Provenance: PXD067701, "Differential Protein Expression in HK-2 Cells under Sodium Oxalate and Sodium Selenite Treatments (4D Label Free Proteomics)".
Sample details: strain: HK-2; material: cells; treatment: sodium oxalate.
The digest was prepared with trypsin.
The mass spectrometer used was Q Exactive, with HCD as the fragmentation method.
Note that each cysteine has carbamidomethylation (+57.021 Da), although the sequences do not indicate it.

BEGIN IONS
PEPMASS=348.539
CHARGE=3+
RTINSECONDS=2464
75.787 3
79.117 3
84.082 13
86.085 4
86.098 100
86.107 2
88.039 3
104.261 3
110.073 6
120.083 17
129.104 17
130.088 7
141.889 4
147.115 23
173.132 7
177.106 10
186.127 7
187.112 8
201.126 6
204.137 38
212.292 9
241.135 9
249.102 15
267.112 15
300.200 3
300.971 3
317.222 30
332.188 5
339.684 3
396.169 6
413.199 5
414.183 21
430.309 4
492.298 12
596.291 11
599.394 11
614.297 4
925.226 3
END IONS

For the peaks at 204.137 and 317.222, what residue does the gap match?
The residue matching the gap of 113.085 is leucine or isoleucine (L/I), residue mass 113.084.

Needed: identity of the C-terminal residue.
That is lysine (K).

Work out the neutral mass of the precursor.
1042.595 Da; that is (m/z − 1.00728) times 3.

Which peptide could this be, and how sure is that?
EHFISILGK
ID confidence: 0.99

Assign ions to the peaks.
imm L/I at 86.098 | y2 at 204.137 | y3 at 317.222 | y1 at 147.115 | b3 at 414.183 | y1-H2O at 129.104 | imm F at 120.083 | b2 at 267.112 | b2-H2O at 249.102 | imm K-NH3 at 84.082 | b5-H2O at 596.291 | y2-NH3 at 187.112 | y2-H2O at 186.127 | int(IS-CO) at 173.132 | y1-NH3 at 130.088 | int(IS) at 201.126 | imm H at 110.073 | b3-H2O at 396.169 | b5 at 614.297 | y4 at 430.309